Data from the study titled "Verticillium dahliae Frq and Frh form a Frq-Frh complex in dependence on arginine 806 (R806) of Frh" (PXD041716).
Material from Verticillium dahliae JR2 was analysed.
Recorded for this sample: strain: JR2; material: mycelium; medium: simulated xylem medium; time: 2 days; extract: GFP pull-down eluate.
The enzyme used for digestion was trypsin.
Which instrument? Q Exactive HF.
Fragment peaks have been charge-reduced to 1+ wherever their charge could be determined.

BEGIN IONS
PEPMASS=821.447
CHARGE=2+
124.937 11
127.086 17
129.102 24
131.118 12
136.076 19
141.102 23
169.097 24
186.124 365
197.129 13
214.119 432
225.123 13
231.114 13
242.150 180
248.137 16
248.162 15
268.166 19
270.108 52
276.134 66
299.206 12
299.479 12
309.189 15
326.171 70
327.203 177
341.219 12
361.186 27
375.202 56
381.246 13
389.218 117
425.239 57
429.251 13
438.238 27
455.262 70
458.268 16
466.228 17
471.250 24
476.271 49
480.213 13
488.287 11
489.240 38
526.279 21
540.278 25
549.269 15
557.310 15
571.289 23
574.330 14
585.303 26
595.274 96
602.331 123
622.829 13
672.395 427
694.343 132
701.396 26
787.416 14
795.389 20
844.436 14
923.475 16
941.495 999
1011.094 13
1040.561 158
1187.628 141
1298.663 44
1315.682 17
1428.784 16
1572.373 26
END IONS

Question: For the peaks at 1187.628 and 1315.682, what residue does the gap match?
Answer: It works out to 128.054, which fits glutamine (Q) (residue mass 128.059).

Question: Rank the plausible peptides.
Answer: NVIQFVPGDPVEVTK (confidence 99%)

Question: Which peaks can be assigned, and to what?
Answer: 248.16 is y2+; 476.27 is y4+; 672.40 is y6+; 787.42 is y7+; 844.44 is y8+; 941.50 is y9+; 471.25 is y9++; 1040.56 is y10+; 1187.63 is y11+; 1315.68 is y12+; 1428.78 is y13+; 214.12 is b2+; 327.20 is b3+; 455.26 is b4+; 602.33 is b5+; 701.40 is b6+; 129.10 is y1-H2O+; 923.48 is y9-H2O+; 1298.66 is y12-NH3+; 309.19 is b3-H2O+; 438.24 is b4-NH3+; 585.30 is b5-NH3+; 186.12 is a2+; 299.21 is a3+; 197.13 is int(VP); 242.15 is int(IQ); 248.14 is int(QF-CO); 270.11 is int(PGD); 276.13 is int(QF); 326.17 is int(PVE); 341.22 is int(VIQ); 375.20 is int(QFV); 389.22 is int(IQF); 425.24 is int(PVEV); 466.23 is int(PGDPV); 488.29 is int(VIQF); 595.27 is int(PGDPVE)

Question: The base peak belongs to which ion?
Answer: The peak at m/z 941.495 is assigned to y9+, which represents the last 9 residues (PGDPVEVTK), charge 1+.